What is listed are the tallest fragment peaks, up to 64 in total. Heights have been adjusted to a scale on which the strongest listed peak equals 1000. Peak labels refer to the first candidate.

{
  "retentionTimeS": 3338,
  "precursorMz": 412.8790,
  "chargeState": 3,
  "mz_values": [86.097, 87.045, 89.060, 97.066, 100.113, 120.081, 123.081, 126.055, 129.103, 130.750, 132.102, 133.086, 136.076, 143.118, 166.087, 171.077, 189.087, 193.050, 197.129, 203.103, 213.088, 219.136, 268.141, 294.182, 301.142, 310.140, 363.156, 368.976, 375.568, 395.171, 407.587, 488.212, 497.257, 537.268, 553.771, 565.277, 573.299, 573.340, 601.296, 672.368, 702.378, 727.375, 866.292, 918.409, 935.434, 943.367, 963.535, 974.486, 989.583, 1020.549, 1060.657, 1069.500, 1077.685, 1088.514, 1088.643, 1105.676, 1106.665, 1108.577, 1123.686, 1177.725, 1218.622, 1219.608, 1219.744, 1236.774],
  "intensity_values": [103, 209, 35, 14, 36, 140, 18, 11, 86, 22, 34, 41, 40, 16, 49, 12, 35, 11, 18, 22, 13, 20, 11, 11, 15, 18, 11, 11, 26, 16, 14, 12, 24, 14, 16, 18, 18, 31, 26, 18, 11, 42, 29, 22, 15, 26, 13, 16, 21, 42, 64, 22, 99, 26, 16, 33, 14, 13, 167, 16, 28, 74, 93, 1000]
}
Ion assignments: y1 = 166.087, y2 = 294.182, y4 = 537.268, y8 = 1020.549, b4 = 488.212, b5 = 601.296, a2 = 189.087, a5 = 573.299, immonium L/I = 86.097, immonium F = 120.081
Proposed sequence: SEDRLVNEKF
Estimated confidence: high
Could also be: none in contention
Calculated monoisotopic mass: 1235.6146 Da
Precursor mass error: +0.4 ppm
Intensity explained: 14%
Bonds covered: 6 of 9
Observed mass: 1235.615 Da
Order not fixed by the main ion series: S1-E2, D3-R4, N7-E8

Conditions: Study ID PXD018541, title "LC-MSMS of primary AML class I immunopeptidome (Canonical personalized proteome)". Sample species: Homo sapiens. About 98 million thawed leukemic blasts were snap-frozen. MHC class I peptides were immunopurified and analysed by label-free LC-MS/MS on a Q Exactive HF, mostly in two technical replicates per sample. Sample preparation did not include digestion with a protease. The instrument was Q Exactive HF.